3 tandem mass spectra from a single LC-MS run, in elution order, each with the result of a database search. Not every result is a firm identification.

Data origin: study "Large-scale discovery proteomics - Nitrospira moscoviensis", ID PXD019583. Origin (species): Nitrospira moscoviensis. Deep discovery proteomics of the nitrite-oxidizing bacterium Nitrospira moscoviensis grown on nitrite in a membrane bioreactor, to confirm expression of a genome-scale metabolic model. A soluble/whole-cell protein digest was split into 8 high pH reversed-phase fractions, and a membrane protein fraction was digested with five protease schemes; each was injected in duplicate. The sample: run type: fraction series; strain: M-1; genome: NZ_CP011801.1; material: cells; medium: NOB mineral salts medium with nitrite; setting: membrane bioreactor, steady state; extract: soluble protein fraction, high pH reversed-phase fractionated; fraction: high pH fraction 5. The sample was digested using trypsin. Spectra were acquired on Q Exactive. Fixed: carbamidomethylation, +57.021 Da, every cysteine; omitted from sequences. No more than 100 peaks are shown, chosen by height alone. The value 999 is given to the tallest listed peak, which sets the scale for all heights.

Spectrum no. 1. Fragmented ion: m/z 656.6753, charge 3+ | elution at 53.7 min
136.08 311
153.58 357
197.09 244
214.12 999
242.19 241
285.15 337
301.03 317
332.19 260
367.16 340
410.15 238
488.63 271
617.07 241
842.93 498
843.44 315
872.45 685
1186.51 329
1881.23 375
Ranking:
1. VNAPGPN(+0.98)GFLKPTDNIGQK (confidence 60%)
Peak labels: b2 at 214.12; y8 at 872.45; internal-PGPN(+0.98) at 367.16; b3 at 285.15; y3 at 332.19; b2-NH3 at 197.09; internal-LK at 242.19

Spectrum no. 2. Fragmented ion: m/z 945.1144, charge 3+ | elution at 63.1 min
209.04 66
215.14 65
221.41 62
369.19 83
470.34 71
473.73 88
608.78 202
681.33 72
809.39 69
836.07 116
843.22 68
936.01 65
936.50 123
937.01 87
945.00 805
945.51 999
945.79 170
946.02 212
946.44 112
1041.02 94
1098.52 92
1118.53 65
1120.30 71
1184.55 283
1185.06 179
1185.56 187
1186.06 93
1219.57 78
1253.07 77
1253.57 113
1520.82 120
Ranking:
1. TLNHGDDISLQVVEATTAHQQYGTGR with a sodium ion in place of a proton (+21.982 Da) (unlocalised) (confidence 40%)
Peak labels: y22 2+ at 1184.55; y22 2+ 2nd isotope at 1185.56; y22 2+ isotope at 1185.06; y23 2+ isotope at 1253.57; y19 2+ at 1041.02; y22 2+ 3rd isotope at 1186.06; y20 2+ at 1098.52; y8 2+ at 473.73; y11 at 1219.57; y23 2+ at 1253.07; y6 at 681.33; y7 at 809.39; y10 at 1118.53; b2 at 215.14

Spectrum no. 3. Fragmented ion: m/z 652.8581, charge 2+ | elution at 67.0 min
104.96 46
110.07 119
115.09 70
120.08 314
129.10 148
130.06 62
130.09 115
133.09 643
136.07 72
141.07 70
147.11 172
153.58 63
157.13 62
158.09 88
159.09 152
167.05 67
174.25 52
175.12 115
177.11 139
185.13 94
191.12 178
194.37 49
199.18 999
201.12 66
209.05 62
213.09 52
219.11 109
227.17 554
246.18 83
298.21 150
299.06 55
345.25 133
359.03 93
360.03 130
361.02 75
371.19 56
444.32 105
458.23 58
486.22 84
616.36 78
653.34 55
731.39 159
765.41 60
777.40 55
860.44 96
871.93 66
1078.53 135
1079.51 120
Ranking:
1. IIAFEN(+0.98)GDVVVK (confidence 98%)
Molecular formula: C60H97N13O19 | Intensity explained: 57% | Bonds covered: 9 of 11
Peak labels: a2 at 199.18; b2 at 227.17; Imm-F at 120.08; internal-AF-CO at 191.12; y1 at 147.11; y7 at 731.39; b3 at 298.21; y1-H2O at 129.10; y10 at 1078.53; y3 at 345.25; y1-NH3 at 130.09; internal-AF at 219.11; y4 at 444.32; y8 at 860.44; internal-IA at 185.13; y2 at 246.18; y6 at 616.36; internal-IA-CO at 157.13; internal-GDVV at 371.19